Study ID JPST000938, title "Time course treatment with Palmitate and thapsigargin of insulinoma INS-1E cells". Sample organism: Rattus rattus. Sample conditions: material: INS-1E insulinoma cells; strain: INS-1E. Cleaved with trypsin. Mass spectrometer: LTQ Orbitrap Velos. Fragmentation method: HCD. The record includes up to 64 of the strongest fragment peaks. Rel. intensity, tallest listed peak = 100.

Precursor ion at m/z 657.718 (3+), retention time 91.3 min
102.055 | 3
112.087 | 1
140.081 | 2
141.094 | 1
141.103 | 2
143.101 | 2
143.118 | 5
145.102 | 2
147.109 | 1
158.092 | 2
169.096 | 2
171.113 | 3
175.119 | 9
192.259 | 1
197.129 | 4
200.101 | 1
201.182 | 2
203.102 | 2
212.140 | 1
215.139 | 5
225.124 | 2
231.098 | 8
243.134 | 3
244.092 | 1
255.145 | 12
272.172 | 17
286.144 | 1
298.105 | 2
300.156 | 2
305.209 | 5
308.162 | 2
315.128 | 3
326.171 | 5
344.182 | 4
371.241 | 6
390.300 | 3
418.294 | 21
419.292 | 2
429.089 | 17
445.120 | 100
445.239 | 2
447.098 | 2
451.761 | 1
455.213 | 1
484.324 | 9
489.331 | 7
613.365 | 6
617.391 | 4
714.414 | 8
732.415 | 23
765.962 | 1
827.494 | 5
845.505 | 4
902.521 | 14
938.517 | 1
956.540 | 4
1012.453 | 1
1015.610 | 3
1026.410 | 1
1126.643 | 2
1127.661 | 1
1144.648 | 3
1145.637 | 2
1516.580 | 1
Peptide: [iTRAQ8plex]-IAQDLGLELTELVPR
ID confidence: almost certain, 99%
Modified residues: an iTRAQ 8-plex tag on the N-terminus | Calculated monoisotopic mass: 1970.1355 Da | Matched intensity: 60% | Backbone bonds with an ion: 14 of 14 | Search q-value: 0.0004 | Neutral mass: 1970.132 Da | Residues the ladder does not order: none
Interpreted peaks: {"E immonium": 102.055, "R-17 immonium": 112.087, "int(LG-28)": 143.118, "y1-17": 158.092, "int(LG)": 171.113, "y1": 175.119, "int(VP)": 197.129, "int(AQ)": 200.101, "int(TE-28)": 203.102, "int(LT)": 215.139, "int(LE-18)": 225.124, "int(TE)": 231.098, "int(LE)": 243.134, "int(QD)": 244.092, "y2-17": 255.145, "y2": 272.172, "int(DLG)": 286.144, "int(GLE)": 300.156, "tag ion": 305.209, "int(AQD)": 315.128, "int(ELT-18)": 326.171, "int(ELT)": 344.182, "y3": 371.241, "a1": 390.300, "b1": 418.294, "b1 13C": 419.292, "y4": 484.324, "b2": 489.331, "y5": 613.365, "b3": 617.391, "y6": 714.414, "b4": 732.415, "y7": 827.494, "b5": 845.505, "b6": 902.521, "y8-18": 938.517, "y8": 956.540, "b7": 1015.610, "y10": 1126.643, "y10 13C": 1127.661, "b8": 1144.648, "b8 13C": 1145.637}